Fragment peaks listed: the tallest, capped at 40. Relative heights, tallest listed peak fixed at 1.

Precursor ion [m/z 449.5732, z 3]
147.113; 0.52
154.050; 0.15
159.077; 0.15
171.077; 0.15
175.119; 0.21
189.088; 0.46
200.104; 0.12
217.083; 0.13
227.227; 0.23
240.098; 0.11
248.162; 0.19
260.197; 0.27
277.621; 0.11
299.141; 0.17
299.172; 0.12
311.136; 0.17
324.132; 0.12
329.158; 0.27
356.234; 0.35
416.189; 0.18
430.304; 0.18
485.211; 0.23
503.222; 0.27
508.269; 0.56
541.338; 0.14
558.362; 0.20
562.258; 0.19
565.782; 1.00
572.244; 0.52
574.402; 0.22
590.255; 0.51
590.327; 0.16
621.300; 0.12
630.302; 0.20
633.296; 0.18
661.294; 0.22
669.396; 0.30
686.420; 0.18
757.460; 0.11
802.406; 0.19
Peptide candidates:
1) RGDSSSAQQAVLK | 0.99
Elemental formula: C54H95N19O21 | From protein: Zgc:55673 protein (lsm14b, A8E580) | Location: 191-203 | Species: Danio rerio | Peptide ends: one end was not made by the enzyme | Stretches of unproven order: R1-D3, A10-V11
Marked peaks:
y1: 147.113
y2: 260.197
y4: 430.304
y5: 558.362
y6: 686.420
y7: 757.460
b3: 329.158
b4: 416.189
b5: 503.222
b6: 590.255
b7: 661.294
y5-17: 541.338
y6-17: 669.396
b5-18: 485.211
b6-18: 572.244
a6: 562.258
a7: 633.296
internal SA: 159.077
internal AQ: 200.104
internal QAV: 299.172

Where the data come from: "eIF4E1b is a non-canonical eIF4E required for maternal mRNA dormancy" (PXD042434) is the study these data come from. Organism of origin: Danio rerio. Anti-GFP agarose immunoprecipitation from oocyte or embryo lysates, on-bead tryptic digestion; nanoLC (PepMap C18, 120 min gradient) on Orbitrap Exploris 480 or Orbitrap Eclipse with FAIMS, data-dependent acquisition. Digestion protease: trypsin. MS2 fragmentation method: HCD.